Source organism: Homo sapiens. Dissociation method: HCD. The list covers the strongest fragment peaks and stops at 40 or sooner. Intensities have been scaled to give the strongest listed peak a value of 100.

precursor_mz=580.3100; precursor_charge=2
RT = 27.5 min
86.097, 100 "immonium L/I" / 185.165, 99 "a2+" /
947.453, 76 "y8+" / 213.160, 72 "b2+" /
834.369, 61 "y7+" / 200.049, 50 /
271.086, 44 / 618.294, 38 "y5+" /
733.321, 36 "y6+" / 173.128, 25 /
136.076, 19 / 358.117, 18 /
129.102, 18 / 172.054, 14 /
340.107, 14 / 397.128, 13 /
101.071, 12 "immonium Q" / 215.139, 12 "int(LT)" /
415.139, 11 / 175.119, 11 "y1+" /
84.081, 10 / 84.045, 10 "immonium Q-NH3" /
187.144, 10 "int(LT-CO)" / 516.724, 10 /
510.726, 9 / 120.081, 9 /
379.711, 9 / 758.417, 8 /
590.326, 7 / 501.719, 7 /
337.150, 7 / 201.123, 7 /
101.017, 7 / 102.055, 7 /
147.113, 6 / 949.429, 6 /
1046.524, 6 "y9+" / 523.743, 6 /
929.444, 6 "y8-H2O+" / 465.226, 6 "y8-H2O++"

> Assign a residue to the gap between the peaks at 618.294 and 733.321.
The gap equals 115.027 and corresponds to aspartate (D), which has a residue mass of 115.027.

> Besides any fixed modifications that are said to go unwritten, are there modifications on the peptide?
The answer is no.

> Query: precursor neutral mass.
1158.605 Da, which is the difference m/z − 1.00728 multiplied by 2.

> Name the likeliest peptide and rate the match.
LVLTDSQNNR, 90%

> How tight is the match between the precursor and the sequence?
The computed m/z is 580.3069; the error is therefore +5.3 ppm.

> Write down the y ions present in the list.
y1, y5, y6, y7, y8 and y9.